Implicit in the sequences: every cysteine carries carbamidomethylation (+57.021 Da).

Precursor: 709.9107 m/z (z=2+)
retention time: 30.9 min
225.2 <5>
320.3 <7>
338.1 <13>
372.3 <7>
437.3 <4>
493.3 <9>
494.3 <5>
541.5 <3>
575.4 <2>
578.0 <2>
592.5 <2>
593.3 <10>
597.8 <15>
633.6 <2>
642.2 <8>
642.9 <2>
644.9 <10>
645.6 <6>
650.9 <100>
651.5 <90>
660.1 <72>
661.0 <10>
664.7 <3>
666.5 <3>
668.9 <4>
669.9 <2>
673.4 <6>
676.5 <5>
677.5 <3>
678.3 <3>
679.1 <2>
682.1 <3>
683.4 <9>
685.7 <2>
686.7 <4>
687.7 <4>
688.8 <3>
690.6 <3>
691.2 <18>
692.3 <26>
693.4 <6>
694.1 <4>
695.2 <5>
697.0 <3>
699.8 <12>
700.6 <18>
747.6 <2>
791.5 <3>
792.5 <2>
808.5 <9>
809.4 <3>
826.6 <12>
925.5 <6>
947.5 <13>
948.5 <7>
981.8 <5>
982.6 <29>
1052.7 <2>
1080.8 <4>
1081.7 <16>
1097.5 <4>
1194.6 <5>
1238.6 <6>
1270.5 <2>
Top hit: SHLVGVK(+6)PVEADR(+6)
Reliability: confident
Other contenders: none close
Mods: a heavy SILAC label on K7 and a heavy SILAC label on R13 | Chemical formula: C49[13C]12H103N19O19 | Intensity explained: 26% | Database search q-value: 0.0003 | Measured neutral mass: 1417.807 Da | Order taken from the database: P8-E10, A11-D12
What each peak is: 982.6 y9; 692.3 y6; 1081.7 y10; 597.8 y11(2+); 338.1 b3; 826.6 y7; 593.3 b6; 808.5 y7-H2O; 925.5 y8; 1238.6 b12; 693.4 y6 13C; 1194.6 y11; 225.2 b2; 437.3 b4; 541.5 y10(2+); 666.5 y12(2+); 1052.7 b10; 575.4 b6-H2O

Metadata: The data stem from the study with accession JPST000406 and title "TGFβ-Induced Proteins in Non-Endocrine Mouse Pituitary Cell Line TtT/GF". Species of origin: Mus musculus. The study asks which proteins are induced by TGFβ in the mouse pituitary cell line TtT/GF, which has folliculostellate and pericyte-like properties. SILAC was used: vehicle-treated cells in light medium were mixed with heavy-labelled cells treated with TGFβ or with the TGFβ receptor I inhibitor SB431542, in three experiments, with fractionated samples measured twice. Recorded for this sample: strain: TtT/GF; material: cultured cells; silac mix: vehicle (light) and TGFβ (heavy); fraction: fraction 13. Digestion enzyme: trypsin. Acquired on LTQ Orbitrap. Expect fragment mass errors of up to 0.5 m/z.